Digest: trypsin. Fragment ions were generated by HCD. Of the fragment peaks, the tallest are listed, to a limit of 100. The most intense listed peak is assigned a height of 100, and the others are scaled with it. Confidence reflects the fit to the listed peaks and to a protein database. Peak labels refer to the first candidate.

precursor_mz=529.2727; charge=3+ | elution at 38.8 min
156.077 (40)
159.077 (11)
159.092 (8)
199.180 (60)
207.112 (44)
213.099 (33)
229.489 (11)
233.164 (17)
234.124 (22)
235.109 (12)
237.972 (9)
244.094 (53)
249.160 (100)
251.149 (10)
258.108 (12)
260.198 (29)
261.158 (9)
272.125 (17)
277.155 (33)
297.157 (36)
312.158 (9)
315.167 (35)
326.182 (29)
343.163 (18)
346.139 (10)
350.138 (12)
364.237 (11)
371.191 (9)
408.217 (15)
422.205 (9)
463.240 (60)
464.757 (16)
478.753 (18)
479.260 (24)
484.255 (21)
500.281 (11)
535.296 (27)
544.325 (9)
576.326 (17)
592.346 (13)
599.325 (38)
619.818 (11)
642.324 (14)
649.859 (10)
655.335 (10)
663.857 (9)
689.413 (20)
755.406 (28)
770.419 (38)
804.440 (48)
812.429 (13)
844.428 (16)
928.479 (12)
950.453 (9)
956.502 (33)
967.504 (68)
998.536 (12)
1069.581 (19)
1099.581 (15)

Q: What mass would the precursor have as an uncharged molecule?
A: Mass (neutral) 1584.796 Da, computed as (m/z − 1.00728) × 3.

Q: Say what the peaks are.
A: 156.077 (y1 +H), 213.099 (y2 +G), 326.182 (y3 +L), 463.240 (y4 +H), 576.326 (y5 +L), 689.413 (y6 +L), 804.440 (y7 +D), 967.504 (y8 +Y), 484.255 (y8²⁺), 619.818 (y11²⁺ +DGV), 655.335 (y12²⁺ +A), 277.155 (b2 +IY), 249.160 (a2), 244.094 (internal ADG), 272.125 (internal DGV), 343.163 (internal ADGV), 350.138 (internal YAD), 364.237 (internal LLH), 479.260 (internal DLLH)

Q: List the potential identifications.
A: IYADGVYDLLHLGH
Chance of being right: 99%

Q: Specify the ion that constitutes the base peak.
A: Ion a2 is the peak at m/z 249.160: the first 2 residues (IY), charge 1+, minus CO.